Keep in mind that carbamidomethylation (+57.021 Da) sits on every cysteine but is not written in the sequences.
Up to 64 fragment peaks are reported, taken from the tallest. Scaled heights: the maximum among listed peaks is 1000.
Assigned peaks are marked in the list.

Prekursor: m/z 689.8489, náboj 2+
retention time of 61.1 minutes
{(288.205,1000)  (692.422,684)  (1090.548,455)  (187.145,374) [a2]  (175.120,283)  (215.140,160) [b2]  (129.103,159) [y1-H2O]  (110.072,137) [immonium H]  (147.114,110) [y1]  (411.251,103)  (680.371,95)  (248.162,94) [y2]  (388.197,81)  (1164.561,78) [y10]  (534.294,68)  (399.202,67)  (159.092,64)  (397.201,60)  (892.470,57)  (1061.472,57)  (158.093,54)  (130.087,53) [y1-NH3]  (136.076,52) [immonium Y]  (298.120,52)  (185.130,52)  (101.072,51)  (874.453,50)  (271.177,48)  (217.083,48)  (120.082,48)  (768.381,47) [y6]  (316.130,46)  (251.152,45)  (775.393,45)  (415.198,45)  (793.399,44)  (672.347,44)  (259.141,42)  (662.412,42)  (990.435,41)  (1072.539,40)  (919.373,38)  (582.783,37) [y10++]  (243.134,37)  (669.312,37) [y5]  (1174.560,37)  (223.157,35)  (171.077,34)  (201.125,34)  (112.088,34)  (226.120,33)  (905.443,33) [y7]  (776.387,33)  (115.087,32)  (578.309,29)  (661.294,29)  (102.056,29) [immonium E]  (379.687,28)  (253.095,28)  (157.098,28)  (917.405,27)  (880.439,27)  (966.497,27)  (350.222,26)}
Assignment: TISTAHVEYETK - 80%
Measured neutral mass: 1377.683 Da

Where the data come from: Sample: Candida albicans. Recorded for this sample: material: isolated mitochondria; extract: FASP trypsin digest. Proteins were proteolysed with trypsin. The peptide ions were fragmented by HCD; the mass spectrometer was LTQ Orbitrap Elite.